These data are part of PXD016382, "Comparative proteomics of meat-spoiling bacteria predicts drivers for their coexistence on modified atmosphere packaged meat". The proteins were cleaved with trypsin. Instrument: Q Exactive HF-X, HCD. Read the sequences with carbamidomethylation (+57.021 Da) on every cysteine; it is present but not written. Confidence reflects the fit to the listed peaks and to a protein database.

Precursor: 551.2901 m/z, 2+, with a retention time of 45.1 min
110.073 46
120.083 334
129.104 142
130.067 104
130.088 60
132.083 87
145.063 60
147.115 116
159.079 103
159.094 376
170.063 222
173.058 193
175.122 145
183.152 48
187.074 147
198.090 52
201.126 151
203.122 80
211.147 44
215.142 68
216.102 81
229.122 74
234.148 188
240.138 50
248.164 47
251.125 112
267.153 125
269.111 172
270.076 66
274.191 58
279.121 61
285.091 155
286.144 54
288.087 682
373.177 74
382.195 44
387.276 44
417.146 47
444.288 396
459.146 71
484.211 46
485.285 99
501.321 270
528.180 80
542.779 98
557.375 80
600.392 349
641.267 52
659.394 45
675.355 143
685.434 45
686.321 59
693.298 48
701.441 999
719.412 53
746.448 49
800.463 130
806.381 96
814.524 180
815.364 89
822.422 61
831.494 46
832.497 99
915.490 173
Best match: WDDQLPISK - firm
Molecular formula: C50H76N12O16
Mass error: +14.0 ppm
Bond coverage: 7 of 8
From protein: serine-type D-Ala-D-Ala carboxypeptidase (CNY62_05985, A0A1D2M098)
Position in protein: 86-94
Fragment matches:
444.288: y4
159.094: W immonium
234.148: y2
915.490: y8
129.104: y1-H2O
800.463: y7
147.115: y1
542.779: parent-NH3++
557.375: y5
528.180: b4-NH3
130.088: y1-NH3
641.267: b5-NH3
417.146: b3
685.434: y6
Apparently also in the isolation window: DGDITVNIVR (2+, m/z 551.31): b2 173.058, y1 175.122, y2 274.191, b3 288.087, y3 387.276, y4 501.321, y5 600.392, y6 701.441, y7 814.524